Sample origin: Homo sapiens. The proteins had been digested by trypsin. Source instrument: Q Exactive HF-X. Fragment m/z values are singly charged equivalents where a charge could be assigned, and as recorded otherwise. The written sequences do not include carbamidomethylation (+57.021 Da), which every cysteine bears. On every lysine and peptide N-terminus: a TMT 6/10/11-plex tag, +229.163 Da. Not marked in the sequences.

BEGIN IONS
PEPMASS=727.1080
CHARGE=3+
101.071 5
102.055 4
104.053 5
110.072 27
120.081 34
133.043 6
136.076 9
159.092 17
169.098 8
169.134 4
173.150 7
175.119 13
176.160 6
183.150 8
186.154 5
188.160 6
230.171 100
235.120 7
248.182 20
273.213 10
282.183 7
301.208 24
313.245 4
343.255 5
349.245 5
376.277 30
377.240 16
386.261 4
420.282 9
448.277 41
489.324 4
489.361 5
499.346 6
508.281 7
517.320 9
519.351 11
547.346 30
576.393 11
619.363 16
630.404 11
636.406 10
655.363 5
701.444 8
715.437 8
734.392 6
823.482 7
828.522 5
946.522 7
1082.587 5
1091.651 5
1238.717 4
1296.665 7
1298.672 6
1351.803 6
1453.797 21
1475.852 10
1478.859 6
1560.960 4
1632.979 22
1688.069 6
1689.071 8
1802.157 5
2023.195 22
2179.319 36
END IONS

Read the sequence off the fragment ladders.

The precursor m/z of 727.1080 at charge 3+ translates to a neutral mass of 2178.302 Da.

The y series is read from the C-terminus and starts from water plus a proton (19.018):
y1 376.277: +357.259 = K(+229.16)
y3 619.363: +243.086 = a gap, perhaps D + Q, or E + N, or G + W
y4 734.392: +115.029 = D
y5 1091.651: +357.259 = K(+229.16)
y6 1238.717: +147.066 = F
y7 1351.803: +113.086 = L/I
y? 1632.979: +281.176 = a stretch of undetermined residues
Difference between MH+ and the last y ion: 546.33 = a stretch of undetermined residues

The b-ion series, read from the N-terminus, with a start of 1.007 (one proton):
b1 301.208: +300.201 = A with the terminal +229.16
b2 448.277: +147.069 = F
b3 547.346: +99.069 = V
b5 715.437: +168.091 = a gap, perhaps A + P
b6 828.522: +113.085 = L/I
b? 1560.960: +732.438 = a stretch of undetermined residues
Subtract the last b ion from the whole peptide (MH+, less water): 600.34 = a stretch of undetermined residues

Together the steps give AFV[168.091 Da]LLFKD[243.086 Da]K, with each open stretch written as its mass. L = Leu or Ile.

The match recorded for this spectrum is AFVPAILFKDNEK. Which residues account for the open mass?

Gap 168.091 -> PA (168.090)
Gap 243.086 -> NE (243.086)
Its calculated mass is 2178.302 Da, and the precursor gives 2178.302.

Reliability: confident
Fragment assignments:
y(1) 376.277
y(3) 619.363
y(4) 734.392
y(5) 1091.651
y(6) 1238.717
y(7) 1351.803
y(10) 1632.979
b(1) 301.208
b(2) 448.277
b(3) 547.346
b(5) 715.437
b(6) 828.522
b(10) 1560.960
a(1) 273.213
a(2) 420.282
a(3) 519.351
p 2179.319
internal-PAI 282.183
immonium E 102.055
immonium F 120.081
whole tag 230.171